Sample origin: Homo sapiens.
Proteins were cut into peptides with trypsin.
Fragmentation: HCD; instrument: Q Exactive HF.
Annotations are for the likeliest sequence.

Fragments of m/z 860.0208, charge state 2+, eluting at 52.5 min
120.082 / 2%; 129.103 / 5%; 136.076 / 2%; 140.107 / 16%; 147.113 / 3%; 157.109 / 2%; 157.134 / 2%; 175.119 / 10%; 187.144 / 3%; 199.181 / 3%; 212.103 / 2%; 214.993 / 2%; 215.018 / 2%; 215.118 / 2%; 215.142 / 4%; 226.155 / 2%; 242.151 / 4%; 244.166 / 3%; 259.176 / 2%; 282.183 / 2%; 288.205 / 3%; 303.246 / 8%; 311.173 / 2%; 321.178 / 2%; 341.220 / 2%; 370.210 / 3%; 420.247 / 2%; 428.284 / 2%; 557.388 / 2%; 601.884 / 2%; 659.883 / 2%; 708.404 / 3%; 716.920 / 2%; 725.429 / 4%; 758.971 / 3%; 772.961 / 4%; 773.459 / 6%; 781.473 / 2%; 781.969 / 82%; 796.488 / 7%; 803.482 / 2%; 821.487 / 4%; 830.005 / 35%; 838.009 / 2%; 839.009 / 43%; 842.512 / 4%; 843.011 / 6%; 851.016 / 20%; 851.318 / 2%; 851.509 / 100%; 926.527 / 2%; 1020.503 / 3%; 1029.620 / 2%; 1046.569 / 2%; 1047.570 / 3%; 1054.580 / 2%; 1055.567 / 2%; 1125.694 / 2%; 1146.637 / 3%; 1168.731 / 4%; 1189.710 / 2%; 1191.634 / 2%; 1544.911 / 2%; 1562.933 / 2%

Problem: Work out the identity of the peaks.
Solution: parent-NH3 2+ 851.509 | parent-H2O 2+ 851.016 | y1 175.119 | b14 2+ isotope 773.459 | b14 2+ 772.961 | b3 242.151 | b4 370.210 | y2 288.205 | b12 2+ 659.883 | b14 1544.911 | y1-H2O 157.109 | F immonium 120.082 | b9 926.527 | y4 557.388 | y10 2+ 601.884

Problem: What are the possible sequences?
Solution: AGLQFPVGRVHRLLR [confident]

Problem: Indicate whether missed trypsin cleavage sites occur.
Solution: It contains 2, located after R9 and R12.

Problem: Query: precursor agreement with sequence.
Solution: Expected m/z 860.0181; deviation +3.2 ppm.